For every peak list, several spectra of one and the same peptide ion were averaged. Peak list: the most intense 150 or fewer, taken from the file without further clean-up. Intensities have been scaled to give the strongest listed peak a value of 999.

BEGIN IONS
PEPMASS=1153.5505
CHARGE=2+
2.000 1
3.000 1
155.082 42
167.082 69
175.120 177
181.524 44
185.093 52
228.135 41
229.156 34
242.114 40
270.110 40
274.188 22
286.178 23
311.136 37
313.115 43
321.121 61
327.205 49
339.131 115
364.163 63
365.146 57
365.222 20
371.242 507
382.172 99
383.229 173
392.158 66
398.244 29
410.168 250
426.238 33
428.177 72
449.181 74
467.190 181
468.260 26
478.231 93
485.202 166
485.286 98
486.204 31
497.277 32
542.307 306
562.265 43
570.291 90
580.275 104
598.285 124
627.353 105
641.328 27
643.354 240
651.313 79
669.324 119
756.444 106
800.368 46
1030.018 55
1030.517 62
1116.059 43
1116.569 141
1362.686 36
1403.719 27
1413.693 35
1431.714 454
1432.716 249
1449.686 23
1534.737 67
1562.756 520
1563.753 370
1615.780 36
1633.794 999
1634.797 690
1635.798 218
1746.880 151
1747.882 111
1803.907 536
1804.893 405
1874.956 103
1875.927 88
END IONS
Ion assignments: 155.082 is int. GP | 167.082 is int. PS-18 | 175.120 is y1 | 185.093 is int. PS | 242.114 is a3 | 270.110 is b3 | 274.188 is y2 | 286.178 is int. TAL | 339.131 is b4-18 | 371.242 is y3 | 410.168 is b5-18 | 426.238 is int. PSAGI | 428.177 is b5 | 467.190 is b6-18 | 468.260 is y4-17 | 485.202 is b6 | 485.286 is y4 | 486.204 is b6 iso1 | 497.277 is int. PSAGIA | 542.307 is y5 | 570.291 is a7 | 580.275 is b7-18 | 598.285 is b7 | 641.328 is a8 | 643.354 is y6 | 651.313 is b8-18 | 669.324 is b8 | 756.444 is y7 | 1803.907 is y17-18 | 1804.893 is y17-18 iso1
Call: DGPSAGIAM(ox)C(cam)TALVSCLTGNPVR (near certain, 98%)
Elemental formula: C94H160N28O33S3
Monoisotopic mass: 2305.0865 Da
Cleavages seen: 12 of 22
Protein: Lon protease (lon, P0A9M0)

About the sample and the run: organism=Escherichia coli. MS/MS fragmentation: HCD.